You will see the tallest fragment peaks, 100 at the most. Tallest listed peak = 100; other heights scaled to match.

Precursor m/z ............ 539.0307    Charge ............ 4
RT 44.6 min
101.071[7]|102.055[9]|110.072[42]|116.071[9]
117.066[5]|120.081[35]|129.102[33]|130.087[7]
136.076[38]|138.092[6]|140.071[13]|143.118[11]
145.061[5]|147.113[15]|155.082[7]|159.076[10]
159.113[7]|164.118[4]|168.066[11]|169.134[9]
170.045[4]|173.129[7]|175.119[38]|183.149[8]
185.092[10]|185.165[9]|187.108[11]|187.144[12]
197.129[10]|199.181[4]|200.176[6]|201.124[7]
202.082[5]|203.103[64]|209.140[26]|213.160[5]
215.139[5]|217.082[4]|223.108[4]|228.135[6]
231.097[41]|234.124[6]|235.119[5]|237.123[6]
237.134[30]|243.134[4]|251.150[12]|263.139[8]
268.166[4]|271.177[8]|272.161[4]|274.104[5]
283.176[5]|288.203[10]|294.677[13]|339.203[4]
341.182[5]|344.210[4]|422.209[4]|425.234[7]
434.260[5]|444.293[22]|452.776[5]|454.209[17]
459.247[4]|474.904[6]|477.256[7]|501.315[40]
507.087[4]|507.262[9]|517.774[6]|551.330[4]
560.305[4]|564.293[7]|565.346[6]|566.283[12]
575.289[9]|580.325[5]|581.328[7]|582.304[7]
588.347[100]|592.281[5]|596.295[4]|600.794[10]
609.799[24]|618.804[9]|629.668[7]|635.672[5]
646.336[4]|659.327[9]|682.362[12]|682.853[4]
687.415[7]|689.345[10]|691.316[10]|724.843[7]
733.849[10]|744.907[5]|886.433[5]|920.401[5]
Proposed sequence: TEPFSLHPGLANDSVSGGVIR
Probability: 0.90
Chemical formula: C94H149N27O31
Theoretical neutral mass: 2152.0913 Da
Precursor error: +1.1 ppm
Share of listed intensity explained: 41%
Bonds covered: 8 of 20
Measured neutral mass: 2152.094 Da
Residues whose order the peaks leave open: T1-E2, P3-F4, S5-S14, G18-V19
Fragment assignments: {"imm. E": 102.06, "imm. H": 110.07, "imm. F": 120.08, "y1": 175.12, "int. SGG": 202.08, "a2": 203.10, "b2": 231.10, "int. PGL": 268.17, "y2-17": 271.18, "y2": 288.20, "y6^2": 294.68, "int. PGLA": 339.20, "y7^2": 344.21, "y4": 444.29, "y5": 501.32, "y17^3": 560.31, "int. PFSLH": 582.30, "y6": 588.35, "y7": 687.42, "b14-18^2": 724.84, "b14^2": 733.85}

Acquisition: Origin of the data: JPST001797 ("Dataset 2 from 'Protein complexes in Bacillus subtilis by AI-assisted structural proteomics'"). The sample was taken from Bacillus subtilis subsp. subtilis str. 168. Whole-cell crosslinking mass spectrometry maps protein-protein interactions in Bacillus subtilis. Cells were crosslinked in suspension with the cleavable crosslinker DSSO, lysed, and this dataset covers the cell debris (insoluble) proteome, digested, enriched and fractionated by strong cation exchange and peptide size exclusion chromatography. Interactions were used to validate AlphaFold-Multimer structural models. In-cell DSSO crosslinking, lysis, insoluble debris fraction, tryptic digestion, SCX enrichment/fractionation then peptide SEC; LC-MS/MS on Q Exactive HF with Ultimate 3000 UHPLC. The sample: strain: 168; material: cell debris (insoluble fraction); treatment: in-cell crosslinking with DSSO; fraction: SCX 14. Digestion protease: trypsin. Recorded on Q Exactive HF.